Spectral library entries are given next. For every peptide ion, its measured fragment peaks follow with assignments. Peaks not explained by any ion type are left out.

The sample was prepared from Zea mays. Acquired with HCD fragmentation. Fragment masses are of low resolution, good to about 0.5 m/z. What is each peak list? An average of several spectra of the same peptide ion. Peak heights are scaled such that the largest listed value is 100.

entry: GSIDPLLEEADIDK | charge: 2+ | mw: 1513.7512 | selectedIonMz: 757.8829
1142.66; 100% <y10> / 932.54; 67% <y8>
819.47; 51% <y7> / 1143.67; 43% <y10 M+1>
572.02; 35% <y10 2+> / 240.17; 34% <b3-H2O>
690.41; 28% <y6> / 1257.73; 26% <y11>
1045.66; 24% <y9> / 262.13; 22% <y2>
561.35; 22% <y5> / 933.54; 20% <y8 M+1>
147.13; 20% <y1> / 373.17; 19% <b4>
375.30; 16% <y3> / 490.34; 15% <y4>
820.49; 14% <y7 M+1> / 145.06; 13% <b2>
801.47; 12% <y7-H2O> / 1258.76; 12% <y11 M+1>
355.27; 10% <b4-H2O> / 691.50; 9% <y6 M+1>
258.20; 9% <b3> / 1046.62; 8% <y9 M+1>
696.54; 8% <b7> / 470.37; 7% <b5>
401.29; 7% <y7-H2O 2+> / 583.41; 7% <b6>
565.39; 6% <b6-H2O> / 997.63; 6% <a10>
Certainty: 99%

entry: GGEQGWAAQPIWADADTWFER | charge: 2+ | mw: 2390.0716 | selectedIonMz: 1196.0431
1506.86; 100% <y12> / 1507.81; 78% <y12 M+1>
738.47; 36% <y5> / 1296.69; 26% <y10>
1110.58; 23% <y9> / 1705.88; 18% <y14>
1297.72; 17% <y10 M+1> / 1617.83; 15% <y13-NH3>
244.11; 15% <b3> / 175.12; 13% <y1>
757.46; 13% <b8> / 1707.00; 13% <y14 M+1>
615.40; 13% <b6> / 1111.56; 12% <y9 M+1>
372.24; 12% <b4> / 686.45; 11% <b7>
885.60; 11% <b9> / 668.41; 10% <b7-H2O>
355.30; 10% <b4-NH3> / 1776.91; 9% <y15>
451.30; 9% <y3> / 597.35; 9% <b6-H2O>
1618.84; 9% <y13-NH3 M+1> / 159.10; 9% <immonium W>
1777.95; 9% <y15 M+1> / 868.53; 8% <b9-NH3>
1634.87; 8% <y13> / 637.46; 8% <y4>
658.49; 7% <a7> / 1616.89; 7% <y13-H2O>
412.26; 7% <b5-NH3> / 587.33; 7% <a6>
354.22; 6% <b4-H2O> / 429.22; 6% <b5>
687.51; 6% <b7 M+1> / 867.49; 6% <b9-H2O>
729.42; 6% <a8>
Certainty: 99%

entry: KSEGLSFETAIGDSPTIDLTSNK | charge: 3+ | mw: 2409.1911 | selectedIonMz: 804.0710
988.64; 100% <y9> / 1050.63; 100% <b10>
1247.69; 90% <y12> / 677.49; 49% <y6>
494.97; 41% <y9 2+> / 989.62; 41% <y9 M+1>
1248.68; 39% <y12 M+1> / 891.54; 35% <y8>
790.54; 28% <y7> / 878.54; 28% <b8>
1163.68; 27% <b11> / 1190.68; 25% <y11>
979.57; 24% <b9> / 1360.78; 17% <y13>
970.61; 15% <y9-H2O> / 962.53; 14% <b9-NH3>
1191.67; 11% <y11 M+1> / 538.38; 11% <y10 2+>
791.52; 11% <y7 M+1>
Certainty: 99%

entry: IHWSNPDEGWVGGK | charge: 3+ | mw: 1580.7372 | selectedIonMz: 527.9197
261.26; 100% <y3> / 251.22; 86% <b2>
603.45; 85% <y6> / 360.32; 77% <y4>
732.47; 73% <y7> / 159.17; 58% <immonium W>
437.32; 45% <b3> / 620.42; 38% <b5-H2O>
847.52; 37% <y8> / 472.77; 31% <y9 2+>
147.22; 29% <y1> / 546.39; 25% <y5>
204.23; 21% <y2> / 496.32; 21% <a4>
604.41; 19% <y6 M+1> / 733.52; 17% <y7 M+1>
524.36; 14% <b4>
Certainty: 99%